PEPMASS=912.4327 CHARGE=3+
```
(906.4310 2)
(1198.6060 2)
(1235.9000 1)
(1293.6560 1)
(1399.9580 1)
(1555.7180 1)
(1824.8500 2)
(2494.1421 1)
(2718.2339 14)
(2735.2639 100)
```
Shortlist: none found
Precursor neutral mass: 2734.276 Da

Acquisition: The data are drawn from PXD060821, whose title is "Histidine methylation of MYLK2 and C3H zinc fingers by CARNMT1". Organisms in this study: Caenorhabditis elegans and Homo sapiens. The sample: strain: Flp-In T-REx 293 (HEK293-derived). The digest was prepared with trypsin. Acquired on timsTOF Pro.